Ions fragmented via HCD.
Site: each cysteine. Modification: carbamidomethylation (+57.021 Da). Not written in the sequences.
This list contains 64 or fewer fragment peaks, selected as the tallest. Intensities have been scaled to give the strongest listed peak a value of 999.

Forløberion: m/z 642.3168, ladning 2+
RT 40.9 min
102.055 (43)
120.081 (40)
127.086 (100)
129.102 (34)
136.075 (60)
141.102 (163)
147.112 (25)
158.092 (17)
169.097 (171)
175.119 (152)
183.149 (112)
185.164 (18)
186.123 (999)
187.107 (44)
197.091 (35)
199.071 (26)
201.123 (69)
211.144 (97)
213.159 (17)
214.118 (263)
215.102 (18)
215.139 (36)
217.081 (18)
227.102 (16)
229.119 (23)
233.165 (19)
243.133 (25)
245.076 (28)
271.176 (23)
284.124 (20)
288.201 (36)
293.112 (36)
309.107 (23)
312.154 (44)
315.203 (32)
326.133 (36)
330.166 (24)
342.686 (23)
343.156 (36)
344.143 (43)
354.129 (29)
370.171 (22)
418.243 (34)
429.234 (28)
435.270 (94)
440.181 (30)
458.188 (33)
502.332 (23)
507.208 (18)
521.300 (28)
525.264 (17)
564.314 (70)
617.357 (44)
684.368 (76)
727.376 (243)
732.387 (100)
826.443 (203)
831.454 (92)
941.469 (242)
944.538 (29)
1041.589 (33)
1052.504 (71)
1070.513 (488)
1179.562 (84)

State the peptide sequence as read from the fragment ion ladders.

Since the precursor at m/z 642.3168 has charge 2+, its neutral mass is 1282.619 Da.

The y ladder begins at 19.018 (water plus a proton) and is read from the C-terminus:
y1 175.119: +156.101 = R
y2 288.201: +113.082 = L/I
y3 435.270: +147.069 = F
y4 564.314: +129.044 = E
y5 727.376: +163.062 = Y
y6 826.443: +99.067 = V
y7 941.469: +115.026 = D
y8 1070.513: +129.044 = E
What is left from the last y ion to MH+: 213.11 = possibly G + R, or N + V

The b series is read from the N-terminus and starts from a proton (1.007):
b2 214.118: +213.111 = possibly G + R, or N + V
b4 458.188: +244.070 = possibly D + E, or M(+15.99) + P

Partial sequence: (213.111 Da)EDVYEFLR. Mass does not tell L from I, so L stands for either.

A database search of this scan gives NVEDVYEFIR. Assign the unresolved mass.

213.111 Da is NV, whose residues add up to 213.111.
Peptide mass: 1282.619 Da (calculated).

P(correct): 0.99
Annotation: 102.06 -> imm. E, 120.08 -> imm. F, 136.08 -> imm. Y, 158.09 -> y1-17, 175.12 -> y1, 186.12 -> a2, 187.11 -> internal DV-28, 197.09 -> b2-17, 201.12 -> internal VE-28, 214.12 -> b2, 215.10 -> internal DV, 217.08 -> internal ED-28, 229.12 -> internal VE, 245.08 -> internal ED, 271.18 -> y2-17, 288.20 -> y2, 293.11 -> internal YE, 326.13 -> b3-17, 344.14 -> internal VED, 418.24 -> y3-17, 435.27 -> y3, 440.18 -> b4-18, 458.19 -> b4, 507.21 -> internal EDVY, 564.31 -> y4, 727.38 -> y5, 826.44 -> y6, 941.47 -> y7, 1052.50 -> y8-18, 1070.51 -> y8